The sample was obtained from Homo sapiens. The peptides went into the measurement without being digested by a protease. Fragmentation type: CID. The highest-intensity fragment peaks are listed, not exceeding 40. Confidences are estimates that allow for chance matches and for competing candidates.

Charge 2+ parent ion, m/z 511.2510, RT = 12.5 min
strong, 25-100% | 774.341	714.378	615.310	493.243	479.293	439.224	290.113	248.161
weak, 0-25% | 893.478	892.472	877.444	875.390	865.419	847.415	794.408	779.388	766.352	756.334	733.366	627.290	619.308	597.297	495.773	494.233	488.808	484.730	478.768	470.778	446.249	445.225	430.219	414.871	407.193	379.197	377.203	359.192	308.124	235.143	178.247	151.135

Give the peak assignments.
248.161 y2 +TK
377.203 y3 +E
615.310 y5 +TH
714.378 y6 +V
877.444 y7 +Y
439.224 y7^2
308.124 b3 +GSY
407.193 b4 +V
774.341 b7 +THE
875.390 b8 +T
359.192 y3-H2O
597.297 y5-H2O
430.219 y7-H2O^2
290.113 b3-H2O
627.290 b6-H2O
756.334 b7-H2O
379.197 a4

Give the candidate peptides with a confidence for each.
GSYVTHETK
Confidence: very high

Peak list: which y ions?
y2, y3, y5, y6 and y7.

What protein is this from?
Dynein light chain 1, cytoplasmic (DYNLL1, P63167), residues 63 to 71; the same sequence is also encoded elsewhere (other genes: 1).